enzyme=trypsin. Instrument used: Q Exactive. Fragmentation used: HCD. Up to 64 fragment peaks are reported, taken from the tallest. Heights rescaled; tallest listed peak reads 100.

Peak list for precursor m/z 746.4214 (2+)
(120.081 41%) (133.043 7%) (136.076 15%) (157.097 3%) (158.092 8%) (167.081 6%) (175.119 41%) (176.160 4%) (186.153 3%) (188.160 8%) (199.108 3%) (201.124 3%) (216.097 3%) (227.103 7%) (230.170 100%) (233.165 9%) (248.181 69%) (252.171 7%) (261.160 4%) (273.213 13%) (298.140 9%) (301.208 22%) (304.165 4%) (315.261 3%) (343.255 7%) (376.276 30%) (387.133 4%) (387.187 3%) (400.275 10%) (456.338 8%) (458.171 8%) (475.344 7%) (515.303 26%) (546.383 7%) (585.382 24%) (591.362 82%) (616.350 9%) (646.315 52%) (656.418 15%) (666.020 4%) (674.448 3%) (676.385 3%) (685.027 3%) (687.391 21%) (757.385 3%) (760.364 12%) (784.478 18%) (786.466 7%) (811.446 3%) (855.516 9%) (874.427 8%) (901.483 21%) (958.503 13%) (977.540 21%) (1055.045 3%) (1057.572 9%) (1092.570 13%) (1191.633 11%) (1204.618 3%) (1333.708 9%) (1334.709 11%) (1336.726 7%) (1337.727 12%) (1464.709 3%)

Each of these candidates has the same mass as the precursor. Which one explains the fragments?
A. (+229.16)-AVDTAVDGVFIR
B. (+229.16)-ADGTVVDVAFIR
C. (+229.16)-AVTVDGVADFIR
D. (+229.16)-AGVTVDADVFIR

The answer is A. Number of matched b and y ions: 13 for A, 5 for B, 7 for C and 6 for D.

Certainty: confident, 99%
Marked peaks:
230.170  tag ion
591.362  y(5)+
175.119  y(1)+
120.081  immonium F
515.303  b(3)+
301.208  b(1)+
901.483  b(7)+
687.391  b(5)+
977.540  y(9)+
273.213  a(1)+
1092.570  y(10)+
958.503  b(8)+
1191.633  y(11)+
400.275  b(2)+
1057.572  b(9)+
616.350  b(4)+
233.165  internal FI-CO
158.092  y(1)-NH3+
304.165  internal GVF
261.160  internal FI
157.097  internal GV
387.187  internal VDTA